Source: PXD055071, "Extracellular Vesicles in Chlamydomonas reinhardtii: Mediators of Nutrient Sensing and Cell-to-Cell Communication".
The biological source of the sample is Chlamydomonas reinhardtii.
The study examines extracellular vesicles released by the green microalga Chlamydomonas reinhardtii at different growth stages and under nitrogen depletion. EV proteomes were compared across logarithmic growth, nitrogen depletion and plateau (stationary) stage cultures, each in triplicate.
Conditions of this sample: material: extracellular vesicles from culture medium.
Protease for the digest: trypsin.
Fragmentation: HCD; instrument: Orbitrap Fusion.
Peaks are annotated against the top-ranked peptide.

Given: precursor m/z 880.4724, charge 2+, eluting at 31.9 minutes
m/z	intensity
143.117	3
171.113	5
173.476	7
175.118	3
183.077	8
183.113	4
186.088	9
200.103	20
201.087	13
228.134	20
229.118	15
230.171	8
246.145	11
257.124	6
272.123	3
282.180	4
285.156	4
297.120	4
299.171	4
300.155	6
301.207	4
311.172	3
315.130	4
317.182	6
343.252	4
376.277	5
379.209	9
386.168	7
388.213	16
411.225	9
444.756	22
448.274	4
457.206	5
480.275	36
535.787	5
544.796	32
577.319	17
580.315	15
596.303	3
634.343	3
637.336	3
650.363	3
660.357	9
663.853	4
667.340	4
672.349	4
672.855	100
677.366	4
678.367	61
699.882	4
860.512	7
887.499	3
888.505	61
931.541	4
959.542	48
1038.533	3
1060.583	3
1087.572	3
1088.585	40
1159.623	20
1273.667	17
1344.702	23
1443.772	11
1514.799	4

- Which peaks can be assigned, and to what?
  {"AV-CO internal": 143.117, "AV internal": 171.113, "AE-H2O internal": 183.077, "AN internal": 186.088, "AQ internal": 200.103, "AE internal": 201.087, "y2-H2O": 228.134, "y2-NH3": 229.118, "cleaved tag": 230.171, "y2": 246.145, "ANA internal": 257.124, "AEA internal": 272.123, "PLA internal": 282.180, "NAV internal": 285.156, "EAN-H2O internal": 297.120, "y3-H2O": 299.171, "y3-NH3": 300.155, "b1": 301.207, "EAN internal": 315.130, "y3": 317.182, "AEAN internal": 386.168, "PLAE internal": 411.225, "b2": 448.274, "b3": 577.319, "PLAEAN internal": 596.303, "b4-H2O": 660.357, "b4": 678.367, "a6": 860.512, "b6": 888.505, "a7": 931.541, "b7": 959.542, "a8": 1060.583, "b8": 1088.585, "b9": 1159.623, "b10": 1273.667, "b11": 1344.702, "b12": 1443.772, "b13": 1514.799}

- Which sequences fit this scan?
  1. [+229.1629]-AFETPLAEANAVAQV: high, 99%

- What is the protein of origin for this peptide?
  60S ribosomal protein L13 (CHLRE_14g630100v5, A8IUV7), residues 135 to 149.